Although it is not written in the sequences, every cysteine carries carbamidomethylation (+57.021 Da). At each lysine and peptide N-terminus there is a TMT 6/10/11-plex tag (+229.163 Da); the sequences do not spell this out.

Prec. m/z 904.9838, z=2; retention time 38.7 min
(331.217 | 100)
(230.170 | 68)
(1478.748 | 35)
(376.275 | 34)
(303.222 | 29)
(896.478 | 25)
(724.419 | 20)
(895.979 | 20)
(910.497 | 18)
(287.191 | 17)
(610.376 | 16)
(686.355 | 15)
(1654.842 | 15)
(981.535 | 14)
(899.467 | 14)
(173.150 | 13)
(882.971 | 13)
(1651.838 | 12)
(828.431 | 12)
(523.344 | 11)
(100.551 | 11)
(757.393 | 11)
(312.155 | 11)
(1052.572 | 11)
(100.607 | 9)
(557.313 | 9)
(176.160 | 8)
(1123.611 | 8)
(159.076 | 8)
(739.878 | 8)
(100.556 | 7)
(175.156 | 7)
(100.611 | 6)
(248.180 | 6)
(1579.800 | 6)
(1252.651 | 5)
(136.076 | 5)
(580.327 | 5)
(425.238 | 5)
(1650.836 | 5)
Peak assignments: 331.217 b1+; 230.170 tag ion; 1478.748 y11+; 376.275 y1+; 303.222 a1+; 896.478 p-H2O++ M+1; 724.419 y4+; 895.979 p-H2O++; 910.497 y5+; 610.376 y3+; 686.355 b4+; 981.535 y6+; 899.467 b7+; 828.431 b6+; 523.344 y2+; 757.393 b5+; 1052.572 y7+; 557.313 b3+; 1123.611 y8+; 739.878 y11++; 1252.651 y9+
Call: TPEEAAAWNSFK
Confidence: very high
Modifications: only the fixed ones
Error: +1.1 ppm
Bond coverage: 10 of 11
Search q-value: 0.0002
Observed mass: 1807.953 Da
Order not shown by the fragments: P2-E3

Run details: In terms of species, the sample is from Oceanidesulfovibrio marinus. Sample details: run type: fraction series; strain: CS1; material: cells. Protein cleavage by trypsin. Recorded with HCD fragmentation (instrument: Q Exactive Plus).